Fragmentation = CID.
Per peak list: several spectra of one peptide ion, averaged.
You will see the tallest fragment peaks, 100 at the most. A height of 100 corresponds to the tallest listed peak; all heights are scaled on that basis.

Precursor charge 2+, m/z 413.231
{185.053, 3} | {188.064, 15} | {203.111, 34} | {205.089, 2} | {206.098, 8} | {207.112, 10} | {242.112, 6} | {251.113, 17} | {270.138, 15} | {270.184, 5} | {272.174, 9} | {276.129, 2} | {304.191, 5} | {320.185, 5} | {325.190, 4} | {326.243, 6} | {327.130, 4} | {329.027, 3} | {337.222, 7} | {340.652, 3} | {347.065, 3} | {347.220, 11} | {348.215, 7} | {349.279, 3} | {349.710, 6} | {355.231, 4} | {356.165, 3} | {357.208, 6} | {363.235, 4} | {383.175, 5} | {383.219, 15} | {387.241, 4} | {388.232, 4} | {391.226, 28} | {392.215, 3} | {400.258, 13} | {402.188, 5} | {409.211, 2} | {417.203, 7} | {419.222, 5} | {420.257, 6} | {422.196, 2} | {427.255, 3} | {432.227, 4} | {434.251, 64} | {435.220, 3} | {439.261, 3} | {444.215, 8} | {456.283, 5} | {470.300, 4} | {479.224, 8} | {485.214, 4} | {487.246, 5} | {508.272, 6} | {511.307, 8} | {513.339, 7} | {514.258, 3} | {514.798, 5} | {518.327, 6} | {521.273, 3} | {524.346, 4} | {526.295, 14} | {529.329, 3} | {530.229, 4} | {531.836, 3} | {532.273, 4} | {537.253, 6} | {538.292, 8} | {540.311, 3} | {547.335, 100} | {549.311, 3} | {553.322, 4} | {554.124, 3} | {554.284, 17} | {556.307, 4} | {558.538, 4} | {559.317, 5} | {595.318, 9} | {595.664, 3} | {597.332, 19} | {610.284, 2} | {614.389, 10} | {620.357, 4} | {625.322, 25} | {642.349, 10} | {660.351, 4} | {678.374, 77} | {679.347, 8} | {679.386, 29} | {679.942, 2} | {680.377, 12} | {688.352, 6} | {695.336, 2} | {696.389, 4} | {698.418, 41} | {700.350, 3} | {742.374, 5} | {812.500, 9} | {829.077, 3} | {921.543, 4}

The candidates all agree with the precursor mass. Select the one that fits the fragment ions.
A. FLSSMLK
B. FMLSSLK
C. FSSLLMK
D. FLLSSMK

FMLSSLK (B).

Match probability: 0.98
Peak assignments:
y5+ 547.335
y6+ 678.374
y4+ 434.251
y6+ iso1 679.386
a2+ 251.113
y3+ 347.220
b6+ 679.347
b4+ 479.224
y6-H2O+ 660.351
y5-H2O+ 529.329